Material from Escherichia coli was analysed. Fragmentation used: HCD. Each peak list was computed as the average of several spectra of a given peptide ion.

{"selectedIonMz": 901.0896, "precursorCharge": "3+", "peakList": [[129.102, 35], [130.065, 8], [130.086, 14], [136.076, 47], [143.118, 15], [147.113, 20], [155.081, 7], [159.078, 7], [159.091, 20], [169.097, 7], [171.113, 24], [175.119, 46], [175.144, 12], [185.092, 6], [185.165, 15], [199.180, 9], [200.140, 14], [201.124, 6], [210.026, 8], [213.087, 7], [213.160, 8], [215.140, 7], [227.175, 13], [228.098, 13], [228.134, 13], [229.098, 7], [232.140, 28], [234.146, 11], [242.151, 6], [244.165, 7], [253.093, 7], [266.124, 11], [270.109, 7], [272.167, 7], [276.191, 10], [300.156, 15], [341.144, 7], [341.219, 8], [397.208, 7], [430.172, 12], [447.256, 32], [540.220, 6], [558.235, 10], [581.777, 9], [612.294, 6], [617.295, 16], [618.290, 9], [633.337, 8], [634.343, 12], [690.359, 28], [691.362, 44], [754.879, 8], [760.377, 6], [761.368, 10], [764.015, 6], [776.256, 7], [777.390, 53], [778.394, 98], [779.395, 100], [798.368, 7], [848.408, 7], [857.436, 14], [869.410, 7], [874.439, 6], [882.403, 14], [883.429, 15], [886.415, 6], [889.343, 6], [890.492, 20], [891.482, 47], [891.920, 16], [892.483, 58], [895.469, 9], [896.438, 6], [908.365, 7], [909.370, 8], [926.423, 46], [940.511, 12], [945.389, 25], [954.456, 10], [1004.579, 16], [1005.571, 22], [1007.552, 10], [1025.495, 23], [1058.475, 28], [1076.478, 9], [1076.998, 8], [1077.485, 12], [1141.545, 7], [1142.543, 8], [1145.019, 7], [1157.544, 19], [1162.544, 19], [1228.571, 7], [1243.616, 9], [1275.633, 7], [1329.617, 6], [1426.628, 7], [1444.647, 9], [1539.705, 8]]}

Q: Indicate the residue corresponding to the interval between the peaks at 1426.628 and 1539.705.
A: The distance between the peaks is 113.077, which fits the residue mass of leucine or isoleucine (L/I), 113.084.

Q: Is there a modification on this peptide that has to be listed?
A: Negative.

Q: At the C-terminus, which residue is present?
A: Arginine (R).

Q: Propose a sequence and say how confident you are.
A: GIEIHDEPDAWYLHVGAGENWHR - 99%

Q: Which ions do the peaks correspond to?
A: immonium Y (136.076); a2+ (143.118); immonium W (159.091); b2+ (171.113); y1+ (175.119); int VGA (228.134); a3+ (272.167); b3+ (300.156); int ENW (430.172); y10++ (581.777); y4+ (612.294); b13-H2O++ (761.368); y6+ (798.368); y14++ (848.408); y7+ (869.410); y8+ (926.423); y16++ (954.456); y9+ (1025.495); y18++ (1076.478); y18++ M+1 (1076.998); b10+ (1077.485); y19++ (1145.019); y10+ (1162.544); y11+ (1275.633); b12+ (1426.628); b13+ (1539.705)

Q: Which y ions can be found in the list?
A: y1, y4, y6, y7, y8, y9, y10, y11, y14, y16, y18 and y19.

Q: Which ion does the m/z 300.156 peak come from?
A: m/z 300.156 represents b3+, namely the first 3 residues (GIE), charge 1+.

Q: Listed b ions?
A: b2, b3, b10, b12 and b13.